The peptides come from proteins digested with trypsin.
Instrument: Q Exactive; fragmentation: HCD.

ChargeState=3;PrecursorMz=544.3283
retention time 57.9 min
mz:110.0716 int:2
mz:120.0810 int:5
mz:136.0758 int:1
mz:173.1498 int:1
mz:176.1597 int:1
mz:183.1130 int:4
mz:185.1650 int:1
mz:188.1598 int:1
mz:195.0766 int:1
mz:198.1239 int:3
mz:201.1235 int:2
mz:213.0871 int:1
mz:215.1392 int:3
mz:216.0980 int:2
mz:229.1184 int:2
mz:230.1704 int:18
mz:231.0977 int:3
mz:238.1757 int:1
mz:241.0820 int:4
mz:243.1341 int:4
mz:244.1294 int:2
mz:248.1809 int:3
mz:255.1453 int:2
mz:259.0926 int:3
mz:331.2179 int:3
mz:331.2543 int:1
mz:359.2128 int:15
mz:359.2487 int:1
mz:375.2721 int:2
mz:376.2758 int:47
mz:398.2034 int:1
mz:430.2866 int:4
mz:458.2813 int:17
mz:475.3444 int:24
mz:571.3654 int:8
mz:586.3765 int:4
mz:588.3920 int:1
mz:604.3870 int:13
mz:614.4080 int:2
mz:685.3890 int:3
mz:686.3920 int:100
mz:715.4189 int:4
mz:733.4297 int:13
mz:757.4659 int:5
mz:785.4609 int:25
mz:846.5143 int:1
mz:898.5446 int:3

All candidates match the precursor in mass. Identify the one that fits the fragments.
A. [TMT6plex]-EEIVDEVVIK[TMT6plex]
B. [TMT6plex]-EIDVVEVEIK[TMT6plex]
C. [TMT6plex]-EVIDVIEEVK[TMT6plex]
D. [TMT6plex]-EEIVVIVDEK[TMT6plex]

Option C. Compare the matched b and y ions: 2 for A, 5 for B, 12 for C and 2 for D.

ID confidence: very high
What each peak is:
* 376.2758 = y1 +K[TMT6plex]
* 475.3444 = y2 +V
* 238.1757 = y2 2+
* 604.3870 = y3 +E
* 733.4297 = y4 +E
* 846.5143 = y5 +I
* 359.2128 = b1 +[TMT6plex]-E
* 458.2813 = b2 +V
* 571.3654 = b3 +I
* 686.3920 = b4 +D
* 785.4609 = b5 +V
* 898.5446 = b6 +I
* 359.2487 = y1-NH3
* 586.3765 = y3-H2O
* 715.4189 = y4-H2O
* 331.2179 = a1
* 430.2866 = a2
* 757.4659 = a5
* 201.1235 = ID-CO internal
* 215.1392 = IE-CO internal
* 229.1184 = ID internal
* 231.0977 = EE-CO internal
* 241.0820 = EE-H2O internal
* 243.1341 = IE internal
* 259.0926 = EE internal
* 230.1704 = tag ion